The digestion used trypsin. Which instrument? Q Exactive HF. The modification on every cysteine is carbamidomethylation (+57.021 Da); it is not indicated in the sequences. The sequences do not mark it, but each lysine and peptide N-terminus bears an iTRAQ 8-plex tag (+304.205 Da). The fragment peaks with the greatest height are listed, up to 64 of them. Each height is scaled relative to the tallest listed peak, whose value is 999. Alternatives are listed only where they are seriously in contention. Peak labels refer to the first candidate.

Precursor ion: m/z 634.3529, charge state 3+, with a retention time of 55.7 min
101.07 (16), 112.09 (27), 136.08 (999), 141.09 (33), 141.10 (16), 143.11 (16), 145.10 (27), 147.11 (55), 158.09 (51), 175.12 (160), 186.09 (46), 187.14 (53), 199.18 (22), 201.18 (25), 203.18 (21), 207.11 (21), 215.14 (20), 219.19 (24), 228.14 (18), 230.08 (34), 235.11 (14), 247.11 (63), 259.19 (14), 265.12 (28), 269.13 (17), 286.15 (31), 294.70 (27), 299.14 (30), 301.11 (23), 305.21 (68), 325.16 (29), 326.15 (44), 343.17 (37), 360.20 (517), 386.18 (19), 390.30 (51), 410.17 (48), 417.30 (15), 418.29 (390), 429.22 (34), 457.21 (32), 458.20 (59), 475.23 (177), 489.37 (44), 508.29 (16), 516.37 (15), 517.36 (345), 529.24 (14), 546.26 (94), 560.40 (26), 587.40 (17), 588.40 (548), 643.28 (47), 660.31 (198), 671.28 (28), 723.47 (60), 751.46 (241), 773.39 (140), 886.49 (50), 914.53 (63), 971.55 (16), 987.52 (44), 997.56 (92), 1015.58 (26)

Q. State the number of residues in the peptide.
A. 14 residues in total.

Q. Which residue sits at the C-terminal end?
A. Arginine, written R.

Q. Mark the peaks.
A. 175.12 y1+; 360.20 y3+; 475.23 y4+; 546.26 y5+; 660.31 y6+; 773.39 y7+; 987.52 y9+; 418.29 b1+; 517.36 b2+; 588.40 b3+; 751.46 b4+; 914.53 b5+; 1015.58 b6+; 158.09 y1-NH3+; 286.15 y2-NH3+; 343.17 y3-NH3+; 457.21 y4-H2O+; 458.20 y4-NH3+; 529.24 y5-NH3+; 265.12 y5-NH3++; 643.28 y6-NH3+; 997.56 b6-H2O+; 390.30 a1+; 489.37 a2+; 560.40 a3+; 723.47 a4+; 186.09 internal NA; 187.14 internal TL-CO; 207.11 internal AY-CO; 215.14 internal TL; 228.14 internal IN; 235.11 internal AY; 301.11 internal NAN[Deamidated]; 101.07 immonium Q; 112.09 immonium R-NH3; 136.08 immonium Y

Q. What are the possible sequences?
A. LVAYYTLINAN[Deamidated]GQR
Assignment confidence: 0.99
Close rivals: none in contention

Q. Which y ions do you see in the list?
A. y1, y3, y4, y5, y6, y7 and y9.